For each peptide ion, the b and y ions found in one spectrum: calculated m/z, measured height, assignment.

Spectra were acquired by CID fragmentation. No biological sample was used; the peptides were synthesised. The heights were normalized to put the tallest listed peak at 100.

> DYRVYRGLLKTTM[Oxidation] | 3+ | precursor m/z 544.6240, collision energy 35
1. 166.053;17 (y1)
2. 427.219;33 (b6(2+))
3. 435.199;17 (b3)
4. 512.272;50 (b8(2+))
5. 568.814;33 (b9(2+))
6. 599.337;33 (y10(2+))
7. 632.862;100 (b10(2+))
8. 683.385;33 (b11(2+))
9. 733.909;67 (b12(2+))
10. 779.433;17 (y7)

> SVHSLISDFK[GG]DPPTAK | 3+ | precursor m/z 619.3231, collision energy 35
1. 324.167;4 (b3)
2. 411.199;2 (b4)
3. 416.250;3 (y4)
4. 435.738;9 (y7(2+))
5. 493.751;1 (b9(2+))
6. 509.272;16 (y8(2+))
7. 513.303;100 (y5)
8. 524.283;6 (b5)
9. 566.785;6 (y9(2+))
10. 610.301;11 (y10(2+))
11. 628.330;9 (y6)
12. 637.367;12 (b6)
13. 666.843;3 (y11(2+))
14. 672.333;47 (b11(2+))
15. 720.859;7 (b12(2+))
16. 723.385;2 (y12(2+))
17. 724.399;5 (b7)
18. 766.901;8 (y13(2+))
19. 769.386;2 (b13(2+))
20. 819.910;3 (b14(2+))
21. 835.431;11 (y14(2+))
22. 839.426;13 (b8)
23. 855.428;5 (b15(2+))
24. 870.468;5 (y7)
25. 986.494;8 (b9)

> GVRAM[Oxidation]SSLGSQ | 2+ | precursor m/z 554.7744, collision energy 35
1. 234.108;16 (y2)
2. 291.130;27 (y3)
3. 309.655;6 (b6(2+))
4. 313.198;19 (b3)
5. 384.235;7 (b4)
6. 404.214;25 (y4)
7. 409.713;2 (b8(2+))
8. 438.224;11 (b9(2+))
9. 476.729;17 (y9(2+))
10. 481.740;28 (b10(2+))
11. 491.246;20 (y5)
12. 526.264;10 (y10(2+))
13. 531.271;33 (b5)
14. 578.278;16 (y6)
15. 618.303;18 (b6)
16. 705.335;20 (b7)
17. 725.313;2 (y7)
18. 796.351;19 (y8)
19. 818.419;100 (b8)
20. 875.440;49 (b9)
21. 952.452;5 (y9)
22. 962.472;91 (b10)

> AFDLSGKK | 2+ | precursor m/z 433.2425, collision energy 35
1. 147.113;20 (y1)
2. 219.113;19 (b2)
3. 324.190;6 (y6(2+))
4. 332.229;7 (y3)
5. 334.140;27 (b3)
6. 397.724;22 (y7(2+))
7. 419.261;30 (y4)
8. 447.224;1 (b4)
9. 532.345;30 (y5)
10. 534.256;4 (b5)
11. 591.277;2 (b6)
12. 647.372;100 (y6)
13. 719.372;39 (b7)
14. 794.441;4 (y7)

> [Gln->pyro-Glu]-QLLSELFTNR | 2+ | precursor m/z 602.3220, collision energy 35
1. 175.119;1 (y1)
2. 289.162;13 (y2)
3. 338.207;14 (b3)
4. 390.210;74 (y3)
5. 425.239;13 (b4)
6. 433.722;3 (y7(2+))
7. 490.264;16 (y8(2+))
8. 537.278;100 (y4)
9. 554.282;26 (b5)
10. 650.362;47 (y5)
11. 667.366;65 (b6)
12. 779.405;18 (y6)
13. 814.435;56 (b7)
14. 866.437;20 (y7)
15. 915.482;13 (b8)
16. 1029.525;1 (b9)

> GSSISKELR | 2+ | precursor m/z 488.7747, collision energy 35
1. 175.119;11 (y1)
2. 232.093;4 (b3)
3. 273.174;1 (y4(2+))
4. 288.203;96 (y2)
5. 316.690;13 (y5(2+))
6. 345.177;3 (b4)
7. 373.232;26 (y6(2+))
8. 401.719;3 (b8(2+))
9. 417.246;79 (y3)
10. 432.209;4 (b5)
11. 460.264;14 (y8(2+))
12. 545.341;28 (y4)
13. 560.304;6 (b6)
14. 632.373;100 (y5)
15. 689.346;50 (b7)
16. 745.457;18 (y6)
17. 802.430;6 (b8)
18. 832.489;7 (y7)

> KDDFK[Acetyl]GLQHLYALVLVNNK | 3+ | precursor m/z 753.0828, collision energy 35
1. 244.129;5 (b2)
2. 253.616;2 (b4(2+))
3. 261.156;6 (y2)
4. 294.179;2 (y5(2+))
5. 338.669;2 (b5(2+))
6. 343.713;2 (y6(2+))
7. 359.156;9 (b3)
8. 367.179;5 (b6(2+))
9. 375.199;17 (y3)
10. 400.255;2 (y7(2+))
11. 423.721;6 (b7(2+))
12. 435.774;3 (y8(2+))
13. 474.267;28 (y4)
14. 487.751;7 (b8(2+))
15. 506.225;4 (b4)
16. 517.306;4 (y9(2+))
17. 556.280;61 (b9(2+))
18. 573.848;7 (y10(2+))
19. 587.351;45 (y5)
20. 612.822;83 (b10(2+))
21. 642.377;23 (y11(2+))
22. 676.330;25 (b5)
23. 686.420;72 (y6)
24. 694.354;71 (b11(2+))
25. 706.406;14 (y12(2+))
26. 729.872;68 (b12(2+))
27. 733.352;30 (b6)
28. 762.948;3 (y13(2+))
29. 786.414;63 (b13(2+))
30. 791.459;27 (y14(2+))
31. 799.504;40 (y7)
32. 835.949;96 (b14(2+))
33. 846.436;13 (b7)
34. 870.541;42 (y8)
35. 876.512;12 (y15(2+))
36. 892.491;83 (b15(2+))
37. 942.025;26 (b16(2+))
38. 950.046;17 (y16(2+))
39. 974.494;32 (b8)
40. 999.046;17 (b17(2+))
41. 1007.560;38 (y17(2+))
42. 1033.604;100 (y9)
43. 1056.068;19 (b18(2+))
44. 1065.073;79 (y18(2+))
45. 1111.553;8 (b9)
46. 1146.688;23 (y10)
47. 1224.637;2 (b10)
48. 1283.747;4 (y11)
49. 1387.700;1 (b11)

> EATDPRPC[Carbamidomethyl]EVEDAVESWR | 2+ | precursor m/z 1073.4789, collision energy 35
1. 747.378;5 (y6)
2. 865.402;100 (y14(2+))
3. 1056.442;1 (b9)
4. 1399.579;1 (b12)
5. 1476.642;1 (y12)

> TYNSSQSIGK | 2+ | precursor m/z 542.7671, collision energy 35
1. 204.134;9 (y2)
2. 265.118;30 (b2)
3. 317.218;2 (y3)
4. 379.161;5 (b3)
5. 404.250;8 (y4)
6. 410.712;4 (y8(2+))
7. 466.193;4 (b4)
8. 492.243;6 (y9(2+))
9. 532.309;5 (y5)
10. 619.341;11 (y6)
11. 681.284;2 (b6)
12. 706.373;20 (y7)
13. 820.416;100 (y8)
14. 881.400;4 (b8)
15. 938.421;3 (b9)

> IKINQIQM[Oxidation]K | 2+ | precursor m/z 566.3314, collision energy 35
1. 235.160;2 (b4(2+))
2. 242.186;8 (b2)
3. 294.148;21 (y2)
4. 299.190;3 (b5(2+))
5. 332.178;4 (y5(2+))
6. 355.270;4 (b3)
7. 355.732;81 (b6(2+))
8. 389.200;11 (y6(2+))
9. 419.761;6 (b7(2+))
10. 422.207;28 (y3)
11. 445.742;10 (y7(2+))
12. 469.313;65 (b4)
13. 493.279;6 (b8(2+))
14. 509.789;100 (y8(2+))
15. 597.372;22 (b5)
16. 663.349;79 (y5)
17. 710.456;49 (b6)
18. 777.392;63 (y6)
19. 838.515;25 (b7)
20. 890.476;2 (y7)
21. 985.550;19 (b8)
22. 1018.571;5 (y8)

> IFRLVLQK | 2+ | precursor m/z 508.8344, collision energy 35
1. 147.113;6 (y1)
2. 261.160;2 (b2)
3. 275.171;8 (y2)
4. 315.210;3 (b5(2+))
5. 371.752;7 (b6(2+))
6. 378.758;4 (y6(2+))
7. 388.255;27 (y3)
8. 417.261;12 (b3)
9. 435.782;4 (b7(2+))
10. 452.292;11 (y7(2+))
11. 487.324;11 (y4)
12. 530.345;12 (b4)
13. 600.408;7 (y5)
14. 629.413;86 (b5)
15. 742.497;100 (b6)
16. 756.509;9 (y6)
17. 870.556;95 (b7)
18. 903.577;3 (y7)

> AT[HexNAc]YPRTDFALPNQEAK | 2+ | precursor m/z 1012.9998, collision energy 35
1. 347.193;2 (y3)
2. 475.251;3 (y4)
3. 578.269;5 (b8(2+))
4. 589.294;5 (y5)
5. 670.330;3 (b10(2+))
6. 686.347;94 (y6)
7. 743.886;11 (y13(2+))
8. 792.389;1 (b5)
9. 799.431;18 (y7)
10. 825.418;9 (y14(2+))
11. 839.907;4 (b13(2+))
12. 870.468;7 (y8)
13. 893.436;9 (b6)
14. 904.429;1 (b14(2+))
15. 977.481;4 (y15(2+))
16. 1017.536;11 (y9)
17. 1132.563;2 (y10)
18. 1155.532;5 (b8)
19. 1226.569;18 (b9)
20. 1233.611;3 (y11)
21. 1339.653;100 (b10)
22. 1436.706;3 (b11)
23. 1486.765;2 (y13)
24. 1550.749;5 (b12)
25. 1678.807;5 (b13)
26. 1807.850;12 (b14)
27. 1878.887;4 (b15)